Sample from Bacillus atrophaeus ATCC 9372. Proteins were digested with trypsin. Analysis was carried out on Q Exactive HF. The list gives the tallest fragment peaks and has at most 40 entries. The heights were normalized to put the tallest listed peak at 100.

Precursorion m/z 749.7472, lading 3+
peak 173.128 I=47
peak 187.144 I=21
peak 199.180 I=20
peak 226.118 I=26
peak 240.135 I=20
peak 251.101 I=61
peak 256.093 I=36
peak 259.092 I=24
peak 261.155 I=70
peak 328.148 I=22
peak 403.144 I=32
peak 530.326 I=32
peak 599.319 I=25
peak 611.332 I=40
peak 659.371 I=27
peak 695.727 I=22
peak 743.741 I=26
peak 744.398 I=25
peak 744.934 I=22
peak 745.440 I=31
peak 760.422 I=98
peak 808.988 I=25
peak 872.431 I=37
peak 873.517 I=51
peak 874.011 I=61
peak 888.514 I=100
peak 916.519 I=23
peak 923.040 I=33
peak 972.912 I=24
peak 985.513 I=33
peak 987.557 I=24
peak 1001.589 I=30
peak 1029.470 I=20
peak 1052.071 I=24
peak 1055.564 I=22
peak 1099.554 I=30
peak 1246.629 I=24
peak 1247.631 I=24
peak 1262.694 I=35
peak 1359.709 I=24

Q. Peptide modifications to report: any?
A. Modifications to report: none.

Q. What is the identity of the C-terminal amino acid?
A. Residue: lysine (K).

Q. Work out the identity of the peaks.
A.
y2: 261.155
y5: 530.326
y6: 659.371
y7: 760.422
y8: 888.514
y9: 1001.589
y11: 1262.694
y13^2: 744.934
y14^2: 808.988
y15^2: 873.517
y16^2: 923.040
y17^2: 987.557
y18^2: 1052.071
b4: 403.144
b8: 872.431
b9: 985.513
b10: 1099.554
b11: 1246.629
b12: 1359.709
b13^2: 744.398
b3-H2O: 256.093
parent-H2O^3: 743.741
int. EE: 259.092
y13^2 13C: 745.440
b11 13C: 1247.631

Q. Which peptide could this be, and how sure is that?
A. {"GSEEVEKLINFLKTELGVNK": "99%"}

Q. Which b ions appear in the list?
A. b4, b8, b9, b10, b11, b12 and b13.

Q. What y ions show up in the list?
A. y2, y5, y6, y7, y8, y9, y11, y13, y14, y15, y16, y17 and y18.

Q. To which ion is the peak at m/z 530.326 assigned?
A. Assignment for m/z 530.326: y5, i.e. the last 5 residues (LGVNK), charge 1+.

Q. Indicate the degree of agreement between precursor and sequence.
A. Calculation gives m/z 749.7459, hence an error of +1.8 ppm.